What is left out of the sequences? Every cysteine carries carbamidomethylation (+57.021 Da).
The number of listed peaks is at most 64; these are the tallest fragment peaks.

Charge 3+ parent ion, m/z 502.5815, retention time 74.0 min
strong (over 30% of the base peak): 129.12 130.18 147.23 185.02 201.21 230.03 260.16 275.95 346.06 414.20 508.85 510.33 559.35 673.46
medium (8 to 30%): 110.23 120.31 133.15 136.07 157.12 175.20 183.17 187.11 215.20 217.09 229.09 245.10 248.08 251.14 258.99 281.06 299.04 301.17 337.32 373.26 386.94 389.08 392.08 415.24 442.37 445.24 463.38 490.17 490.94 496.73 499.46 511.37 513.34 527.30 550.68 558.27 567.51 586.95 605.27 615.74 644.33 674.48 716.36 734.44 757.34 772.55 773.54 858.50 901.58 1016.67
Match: CDLTDEVYHLIK (very high)
Modifications: only the fixed ones
Chemical formula: C66H104N16O22S
Theoretical neutral mass: 1504.7232 Da
Precursor error: -0.3 ppm
Share of listed intensity explained: 52%
Backbone bonds with an ion: 10 of 11
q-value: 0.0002
Protein match: Transcription termination/antitermination protein NusG (nusG, A0A1S1P0P0)
Residues: 69-80
Taxon: Methylorubrum extorquens
Order taken from the database: C1-D2
Assigned peaks:
147.23 y1
260.16 y2
373.26 y3
510.33 y4
337.32 y5^2
772.55 y6
386.94 y6^2
901.58 y7
1016.67 y8
508.85 y8^2
559.35 y9^2
615.74 y10^2
275.95 b2
389.08 b3
490.17 b4
605.27 b5
734.44 b6
567.51 b9^2
129.12 y1-H2O
558.27 b9-H2O^2
248.08 a2
673.46 y5 or y11^2
496.73 p-H2O^3
110.23 H immonium
136.07 Y immonium
511.37 y4+i
773.54 y6+i

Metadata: Biological source: Methylorubrum extorquens PA1. The sample: strain: PA1; material: bacterial cells. The peptides come from proteins digested with trypsin. Peptides were fragmented with HCD and the spectra were recorded on Orbitrap Fusion. Fragment tolerance: 0.5 m/z.